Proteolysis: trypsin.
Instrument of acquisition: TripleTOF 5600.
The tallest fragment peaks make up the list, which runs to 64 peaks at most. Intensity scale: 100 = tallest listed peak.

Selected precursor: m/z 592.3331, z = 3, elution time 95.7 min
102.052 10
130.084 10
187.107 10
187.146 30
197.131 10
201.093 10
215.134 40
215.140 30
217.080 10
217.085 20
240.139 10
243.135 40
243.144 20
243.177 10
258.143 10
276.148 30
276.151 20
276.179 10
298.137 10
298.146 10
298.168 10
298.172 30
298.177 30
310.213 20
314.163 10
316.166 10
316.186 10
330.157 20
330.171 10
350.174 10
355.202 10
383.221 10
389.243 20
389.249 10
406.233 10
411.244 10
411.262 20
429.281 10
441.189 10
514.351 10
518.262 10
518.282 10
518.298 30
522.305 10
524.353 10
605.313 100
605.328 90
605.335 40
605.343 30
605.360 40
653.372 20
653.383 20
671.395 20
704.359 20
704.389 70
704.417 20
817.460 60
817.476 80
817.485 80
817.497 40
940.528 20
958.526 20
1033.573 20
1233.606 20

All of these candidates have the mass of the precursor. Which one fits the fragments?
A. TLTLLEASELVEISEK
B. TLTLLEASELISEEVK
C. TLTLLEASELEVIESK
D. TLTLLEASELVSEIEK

D, TLTLLEASELVSEIEK.

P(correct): 99%
Explained peaks: a2 (187.146) | b2-H2O (197.131) | b2 (215.140) | y2-H2O (258.143) | y2 (276.151) | b3-H2O (298.177) | b3 (316.186) | y3 (389.243) | b4-H2O (411.262) | y4 (518.282) | b5-H2O (524.353) | y5 (605.313) | b6-H2O (653.383) | b6 (671.395) | y6 (704.389) | y7 (817.460) | b9 (958.526) | y11 (1233.606)